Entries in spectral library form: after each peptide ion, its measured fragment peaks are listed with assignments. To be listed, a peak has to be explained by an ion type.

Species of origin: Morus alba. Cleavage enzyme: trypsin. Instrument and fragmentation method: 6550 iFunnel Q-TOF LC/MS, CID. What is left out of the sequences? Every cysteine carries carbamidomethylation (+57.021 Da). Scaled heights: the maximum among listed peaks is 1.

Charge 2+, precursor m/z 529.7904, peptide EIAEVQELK
```text
    72.079 / 0.170 = imm V
    84.043 / 0.197 = imm E-H2O
    86.097 / 0.327 = imm L/I
    101.071 / 0.170 = imm Q
    101.106 / 0.037 = imm K
    102.056 / 0.315 = a1
    130.085 / 0.495 = y1-NH3
    147.113 / 0.437 = y1
    201.086 / 0.500 = internal-AE
    215.138 / 1.000 = a2
    243.130 / 0.611 = b2
    258.106 / 0.112 = internal-QE
    260.195 / 0.193 = y2
    296.155 / 0.272 = b3-H2O
    389.237 / 0.221 = y3
    408.732 / 0.192 = y7 2+
    425.202 / 0.714 = b4-H2O
    443.219 / 0.096 = b4
    517.295 / 0.465 = y4
    520.775 / 0.078 = prec-H2O 2+
    524.270 / 0.337 = b5-H2O
    616.363 / 0.625 = y5
    670.351 / 0.116 = b6
    745.410 / 0.224 = y6
    816.446 / 0.664 = y7
```
Confidence: 0.99